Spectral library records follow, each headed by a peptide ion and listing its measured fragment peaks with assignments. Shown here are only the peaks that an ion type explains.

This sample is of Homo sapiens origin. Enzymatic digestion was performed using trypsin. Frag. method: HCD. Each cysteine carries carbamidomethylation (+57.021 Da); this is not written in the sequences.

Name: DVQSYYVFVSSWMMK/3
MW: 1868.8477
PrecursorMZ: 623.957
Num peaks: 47
120.081 897 imm. F
129.102 54 y1-H2O
130.086 62 y1-NH3
136.076 403 imm. Y
147.113 154 y1
159.092 139 imm. W
187.108 651 a2
198.087 68 internal-QS-H2O
215.102 169 b2
216.098 52 internal-QS
219.149 210 internal-VF-CO
223.108 53 internal-SY-CO
228.135 28 internal-VQ
235.144 46 internal-YV-CO
247.144 74 internal-VF
251.102 89 internal-SY
263.138 24 internal-YV
274.118 60 internal-SW
278.153 187 y2
327.133 20 internal-YY
343.139 78 internal-SSW-H2O
343.164 64 b3
361.150 214 internal-SSW
379.163 59 internal-QSY
396.153 27 internal-SYY-H2O
405.159 30 internal-SWM
409.194 216 y3
412.182 173 b4-H2O
414.163 94 internal-SYY
430.195 58 b4
492.191 72 internal-SSWM
513.235 52 internal-SYYV
542.223 46 internal-QSYY
575.247 228 b5-H2O
593.256 67 b5
595.277 158 y4
682.305 208 y5
751.328 55 y6-H2O
756.318 163 b6
769.337 999 y6
819.375 48 y13-H2O++
837.384 54 b7-H2O
838.365 22 b7-NH3
855.383 97 b7
868.405 388 y7
1015.474 379 y8
1114.541 74 y9
How sure: 0.99